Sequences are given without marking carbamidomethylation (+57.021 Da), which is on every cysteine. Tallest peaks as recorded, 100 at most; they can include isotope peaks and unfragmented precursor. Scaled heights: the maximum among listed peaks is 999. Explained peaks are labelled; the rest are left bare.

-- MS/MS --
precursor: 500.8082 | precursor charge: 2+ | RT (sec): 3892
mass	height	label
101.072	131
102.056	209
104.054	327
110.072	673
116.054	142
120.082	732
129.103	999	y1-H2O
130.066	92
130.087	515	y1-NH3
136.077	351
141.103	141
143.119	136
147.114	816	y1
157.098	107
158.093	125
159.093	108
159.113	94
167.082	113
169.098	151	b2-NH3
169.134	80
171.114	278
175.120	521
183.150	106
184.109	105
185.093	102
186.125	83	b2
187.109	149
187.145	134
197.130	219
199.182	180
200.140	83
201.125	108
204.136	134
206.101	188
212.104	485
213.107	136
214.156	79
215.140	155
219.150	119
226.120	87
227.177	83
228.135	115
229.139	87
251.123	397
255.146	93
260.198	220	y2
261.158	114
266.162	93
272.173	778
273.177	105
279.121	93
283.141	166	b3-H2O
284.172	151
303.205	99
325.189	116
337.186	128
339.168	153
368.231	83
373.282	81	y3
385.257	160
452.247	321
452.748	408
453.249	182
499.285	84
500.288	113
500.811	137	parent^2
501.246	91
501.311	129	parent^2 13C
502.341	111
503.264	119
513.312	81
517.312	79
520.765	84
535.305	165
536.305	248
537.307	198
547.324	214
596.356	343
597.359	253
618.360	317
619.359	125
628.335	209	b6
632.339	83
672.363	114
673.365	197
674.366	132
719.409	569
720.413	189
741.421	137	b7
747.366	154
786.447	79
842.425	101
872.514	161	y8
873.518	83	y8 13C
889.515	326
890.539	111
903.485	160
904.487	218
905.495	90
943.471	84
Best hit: KGDVIDILK
Est. probability: 0.90
Alternatives: none
Mods: none; Formula: C45H81N11O14; Intensity explained: 20%; Backbone bonds with an ion: 5 of 8; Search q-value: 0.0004; Protein match: SH3 domain-containing protein (CAALFM_C204850CA, A0A1D8PH89); Neutral mass: 999.602 Da; Order not shown by the fragments: D3-D6
Apparently also in the isolation window: IGITASALTR [z=2] - b2 171.114, y1 175.120, y5 547.324, y6 618.360, y7 719.409, y9 889.515

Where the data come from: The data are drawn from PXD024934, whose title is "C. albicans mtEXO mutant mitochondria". Source organism: Candida albicans. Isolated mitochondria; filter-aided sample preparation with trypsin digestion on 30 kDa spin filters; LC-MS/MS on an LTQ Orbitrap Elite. Digestion was done with trypsin. The peptide ions were fragmented by HCD; the mass spectrometer was LTQ Orbitrap Elite.